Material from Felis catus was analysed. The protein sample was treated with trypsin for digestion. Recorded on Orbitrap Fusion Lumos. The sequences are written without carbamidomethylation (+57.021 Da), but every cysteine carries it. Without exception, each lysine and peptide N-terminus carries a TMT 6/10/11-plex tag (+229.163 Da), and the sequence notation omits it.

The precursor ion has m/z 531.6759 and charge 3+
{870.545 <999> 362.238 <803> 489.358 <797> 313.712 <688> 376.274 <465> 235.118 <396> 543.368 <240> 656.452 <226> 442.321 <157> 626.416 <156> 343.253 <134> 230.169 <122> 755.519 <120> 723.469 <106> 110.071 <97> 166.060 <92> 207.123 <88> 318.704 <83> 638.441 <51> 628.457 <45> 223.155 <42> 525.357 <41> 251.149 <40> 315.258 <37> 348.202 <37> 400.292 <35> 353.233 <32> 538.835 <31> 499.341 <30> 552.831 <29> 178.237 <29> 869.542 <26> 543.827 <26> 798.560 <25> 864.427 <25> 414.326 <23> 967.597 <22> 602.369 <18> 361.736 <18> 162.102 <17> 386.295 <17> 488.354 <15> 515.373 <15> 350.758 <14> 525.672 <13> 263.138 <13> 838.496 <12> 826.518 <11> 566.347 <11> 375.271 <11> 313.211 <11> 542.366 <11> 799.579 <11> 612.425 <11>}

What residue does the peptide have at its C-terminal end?
Lysine, K.

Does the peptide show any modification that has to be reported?
No modification to report.

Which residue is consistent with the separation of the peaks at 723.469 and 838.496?
With a residue mass of 115.027, aspartate (D) matches the gap of 115.027.

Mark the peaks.
376.274 [y1], 489.358 [y2], 626.416 [y3], 313.712 [y3++], 723.469 [y4], 362.238 [y4++], 838.496 [y5], 343.253 [b1], 442.321 [b2], 543.368 [b3], 656.452 [b4], 755.519 [b5], 870.545 [b6], 967.597 [b7], 552.831 [b8++], 525.357 [b3-H2O], 638.441 [b4-H2O], 543.827 [b8-H2O++], 315.258 [a1], 414.326 [a2], 515.373 [a3], 628.457 [a4], 525.672 [precursor-H2O+++], 207.123 [int PH-CO], 223.155 [int HI-CO], 235.118 [int PH], 251.149 [int HI], 348.202 [int PHI], 110.071 [H immonium], 230.169 [intact tag]

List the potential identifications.
LVTIVDPHIK
Est. probability: 99%
Next best: none

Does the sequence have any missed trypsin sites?
None.

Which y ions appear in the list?
y1, y2, y3, y4 and y5.

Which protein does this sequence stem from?
Glucosidase II alpha subunit (GANAB, A0ABI8ARR4), residues 463 to 472.

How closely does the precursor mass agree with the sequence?
The theoretical m/z is 531.6762, which gives an error of -0.5 ppm.